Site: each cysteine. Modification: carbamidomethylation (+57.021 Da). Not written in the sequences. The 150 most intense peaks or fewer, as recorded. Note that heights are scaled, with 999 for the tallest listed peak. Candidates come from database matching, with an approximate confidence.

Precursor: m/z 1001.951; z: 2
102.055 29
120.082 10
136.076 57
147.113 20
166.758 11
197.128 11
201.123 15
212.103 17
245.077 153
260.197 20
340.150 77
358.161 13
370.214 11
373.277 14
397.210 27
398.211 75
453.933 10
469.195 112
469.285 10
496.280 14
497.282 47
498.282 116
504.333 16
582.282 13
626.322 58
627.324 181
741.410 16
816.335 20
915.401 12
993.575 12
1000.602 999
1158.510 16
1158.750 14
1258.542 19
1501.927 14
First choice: (-17.03)-QLDELYTNQVDEDYFK, good, 90%
Calculated monoisotopic mass: 2001.8844 Da
Matched intensity: 17%
Bond coverage: 7 of 15
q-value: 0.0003
Source protein: Flagellar protofilament ribbon protein, putative (Tb08.4A8.250, Q57UY7)
Protein positions: 364-379
Organism: Trypanosoma brucei
Neutral mass: 2001.887 Da
Peak identities: 147.11 = y1, 816.34 = y6, 915.40 = y7, 1258.54 = y10, 340.15 = b3, 469.20 = b4, 582.28 = b5, 197.13 = a2, 358.16 = internal LDE, 102.06 = imm E, 120.08 = imm F, 136.08 = imm Y

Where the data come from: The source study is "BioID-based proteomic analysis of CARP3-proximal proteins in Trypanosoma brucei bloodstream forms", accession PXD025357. The sample was taken from Trypanosoma brucei. The sample: material: cells; time: bloodstream form. The digest was prepared with trypsin. Instrument = Q Exactive. The peak lists were processed by MaxQuant, which moves fragments of known charge to their 1+ m/z.